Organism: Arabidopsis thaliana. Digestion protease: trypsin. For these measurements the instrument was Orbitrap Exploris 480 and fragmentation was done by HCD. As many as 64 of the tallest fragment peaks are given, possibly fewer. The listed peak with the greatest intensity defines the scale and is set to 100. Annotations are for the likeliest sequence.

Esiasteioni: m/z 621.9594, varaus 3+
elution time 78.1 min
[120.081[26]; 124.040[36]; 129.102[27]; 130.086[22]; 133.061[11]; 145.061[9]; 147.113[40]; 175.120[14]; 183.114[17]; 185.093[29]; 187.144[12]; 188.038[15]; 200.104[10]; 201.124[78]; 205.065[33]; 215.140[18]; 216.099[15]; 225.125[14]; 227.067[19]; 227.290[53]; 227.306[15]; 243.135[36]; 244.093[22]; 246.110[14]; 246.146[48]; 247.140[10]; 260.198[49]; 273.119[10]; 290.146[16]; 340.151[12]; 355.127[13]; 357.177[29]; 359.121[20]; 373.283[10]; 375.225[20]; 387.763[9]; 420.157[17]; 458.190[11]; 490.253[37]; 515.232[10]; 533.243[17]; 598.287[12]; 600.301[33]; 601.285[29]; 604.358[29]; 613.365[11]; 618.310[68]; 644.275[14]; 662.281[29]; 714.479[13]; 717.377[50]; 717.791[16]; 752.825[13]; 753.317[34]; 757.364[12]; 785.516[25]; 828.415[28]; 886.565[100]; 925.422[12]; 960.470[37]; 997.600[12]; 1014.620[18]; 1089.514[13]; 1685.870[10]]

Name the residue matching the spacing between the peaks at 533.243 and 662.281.
The gap equals 129.038 and corresponds to glutamate (E), which has a residue mass of 129.043.

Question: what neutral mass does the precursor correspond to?
1862.856 Da = 3 × (m/z − 1.00728).

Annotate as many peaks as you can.
129.102 is y1-H2O+, 130.086 is y1-NH3+, 147.113 is y1+, 205.065 is b2+, 260.198 is y2+, 359.121 is int. QDD, 375.225 is y3+, 420.157 is b4+, 458.190 is int. VQDD, 490.253 is y4+, 515.232 is b5-H2O+, 533.243 is b5+, 598.287 is b6-CH4SO+, 600.301 is y5-H2O+, 601.285 is y5-NH3+, 618.310 is y5+, 644.275 is b6-H2O+, 662.281 is b6+, 717.377 is y6+, 757.364 is b7-H2O+, 828.415 is y7-NH3+, 960.470 is y8+, 1089.514 is y9+

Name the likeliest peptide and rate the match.
GM(+15.99)SQLELEDQVQDDLK
P(correct): 0.99

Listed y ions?
y1, y2, y3, y4, y5, y6, y8 and y9.